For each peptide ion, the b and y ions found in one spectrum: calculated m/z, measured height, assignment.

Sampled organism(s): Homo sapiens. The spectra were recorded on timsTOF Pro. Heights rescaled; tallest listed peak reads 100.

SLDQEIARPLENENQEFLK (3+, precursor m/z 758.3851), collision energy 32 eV
444.209 80 b4
573.251 86 b5
778.409 44 y6
850.952 100 y14++
915.473 50 y15++
979.503 72 y16++
1037.016 58 y17++
1252.653 30 b11

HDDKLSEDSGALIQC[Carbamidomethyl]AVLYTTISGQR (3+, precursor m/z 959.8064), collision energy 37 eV
360.199 59 y3
447.231 61 y4
560.315 55 y5
634.791 100 b12++
661.363 54 y6
691.333 56 b13++
755.363 58 b14++
762.410 51 y7
870.896 58 b16++
897.483 49 y16++
920.431 45 b17++
925.474 86 y8
940.401 42 b8
976.973 38 b18++
1038.558 28 y9
1058.504 57 b19++
1109.028 37 b20++
1137.626 86 y10
1155.491 47 b11
1159.552 62 b21++
1259.610 5 b23++
1368.694 25 y12
1370.677 5 y25++
1381.659 45 b13
1496.753 5 y13

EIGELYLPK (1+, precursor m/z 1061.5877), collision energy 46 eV
244.166 95 y2
300.155 100 b3
357.250 84 y3
520.313 99 y4
542.282 64 b5
633.397 71 y5
705.345 62 b6
818.429 93 b7
819.461 75 y7

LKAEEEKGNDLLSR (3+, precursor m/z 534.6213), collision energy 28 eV
375.235 50 y3
451.756 86 y8++
645.320 48 y11++
680.839 100 y12++
700.351 49 b6
717.389 80 y6
774.410 85 y7
1160.591 40 y10

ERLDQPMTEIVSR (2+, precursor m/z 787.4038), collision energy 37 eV
286.151 100 b2
399.235 91 b3
474.303 84 y4
514.262 21 b4
603.346 69 y5
642.321 31 b5
932.487 65 y8
971.461 45 b8
1060.546 86 y9
1100.504 41 b9
1288.657 51 y11

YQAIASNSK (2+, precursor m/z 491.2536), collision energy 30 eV
234.145 14 y2
292.129 21 b2
348.188 16 y3
363.166 21 b3
435.220 16 y4
476.250 21 b4
506.257 48 y5
547.287 11 b5
619.341 43 y6
690.378 100 y7
818.437 23 y8

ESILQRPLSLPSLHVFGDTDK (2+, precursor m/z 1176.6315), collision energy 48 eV
682.304 12 y6
727.410 82 b6
781.373 100 y7
918.432 67 y8
1024.579 64 b9
1137.663 75 b10
1215.600 56 y11
1321.747 13 b12

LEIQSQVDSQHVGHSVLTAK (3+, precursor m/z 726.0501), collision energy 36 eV
218.150 15 y2
243.134 25 b2
319.198 16 y3
356.218 12 b3
432.282 7 y4
456.269 11 y9++
484.277 15 b4
524.799 13 y10++
531.350 15 y5
571.309 9 b5
618.382 14 y6
632.344 30 y12++
633.310 13 b11++
689.857 11 y13++
699.367 11 b6
739.392 39 y14++
755.441 14 y7
779.884 10 b14++
798.436 7 b7
803.421 28 y15++
812.462 23 y8
846.937 100 y16++
872.934 13 b16++
910.966 45 y17++
911.531 14 y9
913.463 7 b8
967.508 72 y18++
1015.519 1 b19++
1032.029 15 y19++
1048.590 12 y10
1128.553 7 b10
1176.648 8 y11
1263.680 7 y12
1378.707 3 y13
1477.776 9 y14
1692.866 1 y16

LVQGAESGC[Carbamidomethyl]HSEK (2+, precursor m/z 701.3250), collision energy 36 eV
660.277 45 y5
717.298 44 y6
804.331 100 y7
933.373 36 y8
1004.410 40 y9
1061.432 43 y10
1126.495 46 b11
1189.490 55 y11